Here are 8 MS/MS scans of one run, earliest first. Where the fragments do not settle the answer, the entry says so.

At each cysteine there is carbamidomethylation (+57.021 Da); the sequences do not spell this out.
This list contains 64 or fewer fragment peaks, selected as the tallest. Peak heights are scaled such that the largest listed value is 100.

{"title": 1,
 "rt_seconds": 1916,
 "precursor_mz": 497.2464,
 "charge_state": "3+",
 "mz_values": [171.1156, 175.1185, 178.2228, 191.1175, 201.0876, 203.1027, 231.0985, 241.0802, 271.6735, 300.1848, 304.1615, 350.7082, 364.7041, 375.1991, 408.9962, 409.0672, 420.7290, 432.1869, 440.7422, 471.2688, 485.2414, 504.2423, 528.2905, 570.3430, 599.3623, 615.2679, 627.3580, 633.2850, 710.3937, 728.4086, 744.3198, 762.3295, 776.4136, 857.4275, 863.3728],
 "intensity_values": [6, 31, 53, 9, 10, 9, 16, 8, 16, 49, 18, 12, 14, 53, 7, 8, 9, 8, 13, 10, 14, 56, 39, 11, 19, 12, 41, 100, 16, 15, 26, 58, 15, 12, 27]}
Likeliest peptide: RK(+114.04)EVTEEEAER, probability 0.99
Fragment matches:
| m/z | ion |
|---|---|
| 175.1185 | y1 |
| 201.0876 | internal EA |
| 203.1027 | internal TE-CO |
| 231.0985 | internal TE |
| 304.1615 | y2 |
| 364.7041 | b5 2+ |
| 375.1991 | y3 |
| 432.1869 | y7 2+ |
| 485.2414 | b7-NH3 2+ |
| 504.2423 | y4 |
| 528.2905 | b3 |
| 599.3623 | a4 |
| 615.2679 | y5-H2O |
| 627.3580 | b4 |
| 633.2850 | y5 |
| 710.3937 | b5-H2O |
| 728.4086 | b5 |
| 744.3198 | y6-H2O |
| 762.3295 | y6 |
| 863.3728 | y7 |

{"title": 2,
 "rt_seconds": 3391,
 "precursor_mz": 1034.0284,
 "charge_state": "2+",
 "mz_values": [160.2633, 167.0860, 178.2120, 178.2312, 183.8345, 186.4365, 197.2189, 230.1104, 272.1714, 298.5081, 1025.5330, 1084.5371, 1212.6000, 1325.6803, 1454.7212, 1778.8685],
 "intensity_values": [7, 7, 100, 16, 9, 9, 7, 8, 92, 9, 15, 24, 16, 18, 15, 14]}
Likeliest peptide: QLEK(+114.04)ELQGQNVEAVDPR, probability 0.90
Fragment matches:
| m/z | ion |
|---|---|
| 272.1714 | y2 |
| 1084.5371 | y10 |
| 1212.6000 | y11 |
| 1325.6803 | y12 |
| 1454.7212 | y13 |
| 1778.8685 | b15-NH3 |

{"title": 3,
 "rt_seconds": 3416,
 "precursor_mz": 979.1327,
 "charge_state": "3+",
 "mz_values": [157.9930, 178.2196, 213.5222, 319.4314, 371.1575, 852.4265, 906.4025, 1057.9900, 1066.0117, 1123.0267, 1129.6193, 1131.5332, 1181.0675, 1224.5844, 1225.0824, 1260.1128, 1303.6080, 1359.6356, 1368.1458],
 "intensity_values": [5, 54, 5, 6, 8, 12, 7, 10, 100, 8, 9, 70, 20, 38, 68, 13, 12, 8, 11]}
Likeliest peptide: VTESASVMPSQDVSGSEDTFPNK(+114.04)RPR, probability 0.90
Fragment matches:
| m/z | ion |
|---|---|
| 852.4265 | y14 2+ |
| 1066.0117 | y18 2+ |
| 1123.0267 | y19-NH3 2+ |
| 1129.6193 | y8 |
| 1131.5332 | y19 2+ |
| 1181.0675 | y20 2+ |
| 1224.5844 | y21 2+ |
| 1225.0824 | y21 2+ iso1 |
| 1260.1128 | y22 2+ |
| 1303.6080 | y23 2+ |
| 1359.6356 | y24-NH3 2+ |
| 1368.1458 | y24 2+ |

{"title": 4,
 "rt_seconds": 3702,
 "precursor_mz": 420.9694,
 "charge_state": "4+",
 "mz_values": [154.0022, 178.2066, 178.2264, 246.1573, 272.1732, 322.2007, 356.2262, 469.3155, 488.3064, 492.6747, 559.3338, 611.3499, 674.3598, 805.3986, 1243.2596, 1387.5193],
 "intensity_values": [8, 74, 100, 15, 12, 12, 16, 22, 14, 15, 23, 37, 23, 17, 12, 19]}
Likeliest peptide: KVQIFEMMDAK(+114.04)AR, probability 0.99
Fragment matches:
| m/z | ion |
|---|---|
| 246.1573 | y2 |
| 469.3155 | b4 |
| 559.3338 | y4 |
| 674.3598 | y5 |
| 805.3986 | y6 |

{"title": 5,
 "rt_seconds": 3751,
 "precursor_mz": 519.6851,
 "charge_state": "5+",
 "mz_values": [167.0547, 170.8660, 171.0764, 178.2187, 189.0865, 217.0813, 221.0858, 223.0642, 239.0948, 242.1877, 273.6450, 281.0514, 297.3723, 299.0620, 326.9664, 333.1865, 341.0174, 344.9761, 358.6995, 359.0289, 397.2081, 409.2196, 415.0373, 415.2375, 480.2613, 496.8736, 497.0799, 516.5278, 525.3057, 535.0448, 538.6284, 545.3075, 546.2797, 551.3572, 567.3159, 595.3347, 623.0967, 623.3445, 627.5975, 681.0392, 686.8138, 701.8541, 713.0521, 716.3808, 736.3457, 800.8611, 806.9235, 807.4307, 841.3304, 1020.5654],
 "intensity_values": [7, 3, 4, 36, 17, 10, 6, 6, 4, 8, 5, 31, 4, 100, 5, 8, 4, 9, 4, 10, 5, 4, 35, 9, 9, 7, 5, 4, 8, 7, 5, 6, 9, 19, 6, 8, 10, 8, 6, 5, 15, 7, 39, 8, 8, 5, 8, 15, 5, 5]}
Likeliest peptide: SELKPGELKPLSK(+114.04)EDLGLHAYR, probability 0.85; alternatively something else, probability 0.15
Fragment matches:
| m/z | ion |
|---|---|
| 189.0865 | a2 |
| 217.0813 | b2 |
| 273.6450 | y4 2+ |
| 358.6995 | y6 2+ |
| 397.2081 | internal PGEL |
| 409.2196 | y3 |
| 415.2375 | y7 2+ |
| 525.3057 | internal PGELK |
| 546.2797 | y4 |
| 701.8541 | y11 2+ |
| 713.0521 | y18 3+ |
| 716.3808 | y6 |
| 806.9235 | y13 2+ |
| 807.4307 | b21 3+ |
| 1020.5654 | y17 2+ |

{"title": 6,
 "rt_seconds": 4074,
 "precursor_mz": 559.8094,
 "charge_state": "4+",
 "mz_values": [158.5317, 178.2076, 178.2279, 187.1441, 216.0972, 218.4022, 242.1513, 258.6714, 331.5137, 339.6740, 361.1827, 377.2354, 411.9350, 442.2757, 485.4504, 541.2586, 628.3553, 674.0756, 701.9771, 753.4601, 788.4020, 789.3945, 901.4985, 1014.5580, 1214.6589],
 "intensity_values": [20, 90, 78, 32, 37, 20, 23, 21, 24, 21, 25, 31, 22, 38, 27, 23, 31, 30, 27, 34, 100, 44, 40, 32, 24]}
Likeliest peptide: SQEGRPVQVIGALIGK(+114.04)QEGR, probability 0.90
Fragment matches:
| m/z | ion |
|---|---|
| 216.0972 | b2 |
| 242.1513 | internal IGA |
| 361.1827 | y3 |
| 628.3553 | y11 2+ |
| 788.4020 | y6 |
| 901.4985 | y7 |
| 1014.5580 | y8 |

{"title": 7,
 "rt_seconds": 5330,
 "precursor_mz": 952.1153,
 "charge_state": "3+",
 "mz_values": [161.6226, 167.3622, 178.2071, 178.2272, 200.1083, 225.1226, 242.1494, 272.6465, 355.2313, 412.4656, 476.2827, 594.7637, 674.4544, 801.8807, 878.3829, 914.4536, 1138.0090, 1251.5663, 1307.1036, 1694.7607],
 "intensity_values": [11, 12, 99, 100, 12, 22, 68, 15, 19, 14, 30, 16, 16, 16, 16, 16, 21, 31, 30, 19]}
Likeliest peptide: LQLLDGEYEVAMQEMEECPISK(+114.04)K, probability 0.55; alternatively something else, probability 0.45
Fragment matches:
| m/z | ion |
|---|---|
| 225.1226 | b2-NH3 |
| 242.1494 | b2 |
| 355.2313 | b3 |
| 476.2827 | y3 |
| 914.4536 | b8-H2O |
| 1307.1036 | y21 2+ |
| 1694.7607 | y13 |

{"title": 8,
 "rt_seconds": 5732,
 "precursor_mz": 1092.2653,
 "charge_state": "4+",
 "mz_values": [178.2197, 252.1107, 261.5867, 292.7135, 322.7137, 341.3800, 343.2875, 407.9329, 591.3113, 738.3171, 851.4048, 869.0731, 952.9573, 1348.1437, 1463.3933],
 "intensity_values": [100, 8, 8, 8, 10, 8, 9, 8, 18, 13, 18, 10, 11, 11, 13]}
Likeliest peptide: NHSEGGGVIVNNTESILMSYDHVELTFNDM(+15.99)K(+114.04)NVPEAFK, probability 0.30; alternatively NHSEGGGVIVNNTESILM(+15.99)SYDHVELTFNDMK(+114.04)NVPEAFK, probability 0.30; alternatively something else, probability 0.40
Fragment matches for the first candidate:
| m/z | ion |
|---|---|
| 252.1107 | b2 |
| 591.3113 | y5 |
| 738.3171 | b8 |
| 851.4048 | b9 |

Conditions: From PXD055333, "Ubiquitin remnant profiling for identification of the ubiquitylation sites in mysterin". This sample is of Homo sapiens origin. Experimental condition: strain: HEK293T; material: cells; extract: K-ε-GG ubiquitin remnant peptide enrichment. The sample was digested using trypsin. Instrument = Orbitrap Fusion Lumos; fragmentation = HCD.